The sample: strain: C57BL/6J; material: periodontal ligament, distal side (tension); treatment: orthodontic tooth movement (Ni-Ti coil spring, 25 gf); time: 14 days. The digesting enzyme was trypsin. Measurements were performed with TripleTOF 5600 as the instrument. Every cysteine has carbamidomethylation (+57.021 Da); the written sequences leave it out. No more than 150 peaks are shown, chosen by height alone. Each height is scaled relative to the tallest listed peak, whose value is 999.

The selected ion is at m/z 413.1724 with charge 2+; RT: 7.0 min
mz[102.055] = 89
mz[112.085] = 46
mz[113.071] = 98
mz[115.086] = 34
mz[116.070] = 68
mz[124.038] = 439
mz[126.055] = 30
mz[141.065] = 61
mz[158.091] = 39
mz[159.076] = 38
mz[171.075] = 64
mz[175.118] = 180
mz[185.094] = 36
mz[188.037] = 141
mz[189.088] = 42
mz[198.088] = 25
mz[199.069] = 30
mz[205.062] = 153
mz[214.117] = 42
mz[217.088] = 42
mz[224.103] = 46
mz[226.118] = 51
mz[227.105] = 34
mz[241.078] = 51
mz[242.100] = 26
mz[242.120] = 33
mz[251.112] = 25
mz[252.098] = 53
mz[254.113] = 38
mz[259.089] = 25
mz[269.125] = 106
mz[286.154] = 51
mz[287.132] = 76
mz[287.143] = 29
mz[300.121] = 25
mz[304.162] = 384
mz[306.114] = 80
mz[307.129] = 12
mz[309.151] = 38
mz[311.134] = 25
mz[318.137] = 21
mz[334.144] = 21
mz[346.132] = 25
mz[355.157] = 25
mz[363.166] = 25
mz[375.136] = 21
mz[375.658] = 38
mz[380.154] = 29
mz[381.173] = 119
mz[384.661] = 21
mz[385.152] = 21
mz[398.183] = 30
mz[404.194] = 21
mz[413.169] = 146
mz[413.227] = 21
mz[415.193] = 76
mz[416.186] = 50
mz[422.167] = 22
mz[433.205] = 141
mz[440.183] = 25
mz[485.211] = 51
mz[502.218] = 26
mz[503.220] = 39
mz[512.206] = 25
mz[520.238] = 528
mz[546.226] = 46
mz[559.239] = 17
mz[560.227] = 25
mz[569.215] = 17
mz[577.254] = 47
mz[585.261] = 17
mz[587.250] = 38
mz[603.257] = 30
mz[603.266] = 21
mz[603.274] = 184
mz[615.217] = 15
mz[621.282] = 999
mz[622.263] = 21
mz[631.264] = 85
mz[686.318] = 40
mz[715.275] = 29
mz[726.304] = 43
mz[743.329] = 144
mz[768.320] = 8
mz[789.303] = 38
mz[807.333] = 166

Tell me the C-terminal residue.
Arginine, R.

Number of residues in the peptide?
Residues: 7.

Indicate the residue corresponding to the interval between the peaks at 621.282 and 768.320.
Gap: 147.038 | Match: methionine (M) with oxidation | Residue mass: 147.035

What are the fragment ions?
{"102.055": "immonium E", "141.065": "b2-64", "158.091": "y1-17", "171.075": "internal TS-18", "175.118": "y1", "189.088": "internal TS", "205.062": "b2", "286.154": "y2-18", "287.132": "y2-17", "304.162": "y2", "306.114": "b3", "375.136": "b4-18", "375.658": "y6-18^2", "381.173": "parent-64^2", "384.661": "y6^2", "415.193": "y3-18", "433.205": "y3", "502.218": "y4-18", "520.238": "y4", "603.274": "y5-18", "621.282": "y5", "768.320": "y6"}

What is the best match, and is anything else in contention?
GM(ox)TSEER
Certainty: firm, 99%